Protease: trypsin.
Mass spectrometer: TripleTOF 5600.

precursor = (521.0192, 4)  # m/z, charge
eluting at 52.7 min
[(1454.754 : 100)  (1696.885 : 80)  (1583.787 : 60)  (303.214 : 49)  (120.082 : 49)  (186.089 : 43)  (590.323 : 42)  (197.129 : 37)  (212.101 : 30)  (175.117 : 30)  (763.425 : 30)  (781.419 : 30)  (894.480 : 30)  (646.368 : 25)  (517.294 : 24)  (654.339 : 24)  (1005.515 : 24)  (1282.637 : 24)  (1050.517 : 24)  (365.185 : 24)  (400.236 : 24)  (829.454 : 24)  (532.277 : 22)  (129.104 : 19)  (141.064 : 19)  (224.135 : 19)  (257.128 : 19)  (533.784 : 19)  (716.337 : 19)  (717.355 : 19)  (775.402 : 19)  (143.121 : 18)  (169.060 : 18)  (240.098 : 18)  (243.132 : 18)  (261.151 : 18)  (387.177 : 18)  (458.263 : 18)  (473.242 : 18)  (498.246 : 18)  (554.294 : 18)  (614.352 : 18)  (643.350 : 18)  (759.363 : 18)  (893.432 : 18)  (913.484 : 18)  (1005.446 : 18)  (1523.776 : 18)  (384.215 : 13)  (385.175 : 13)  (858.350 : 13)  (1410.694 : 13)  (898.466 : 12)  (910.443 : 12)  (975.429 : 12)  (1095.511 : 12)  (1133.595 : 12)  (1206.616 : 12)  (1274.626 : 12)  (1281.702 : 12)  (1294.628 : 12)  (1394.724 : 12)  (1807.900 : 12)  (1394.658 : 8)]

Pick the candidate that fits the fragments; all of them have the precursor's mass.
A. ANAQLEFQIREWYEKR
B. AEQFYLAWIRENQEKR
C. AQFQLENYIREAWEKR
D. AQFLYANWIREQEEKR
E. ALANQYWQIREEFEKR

The peptide is ANAQLEFQIREWYEKR (A). Matches among the b and y ions: 12 for A, 3 for B, 4 for C, 3 for D and 4 for E.

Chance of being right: 0.99
Ion assignments:
175.117 y1
303.214 y2
910.443 y6
533.784 y7^2
590.323 y8^2
654.339 y9^2
1454.754 y10
1583.787 y11
1696.885 y12
1005.515 y15^2
186.089 b2
257.128 b3
893.432 y6-NH3
1807.900 y13-NH3
169.060 b2-NH3
240.098 b3-NH3
1282.637 b11-H2O
243.132 int(LE)
120.082 immonium F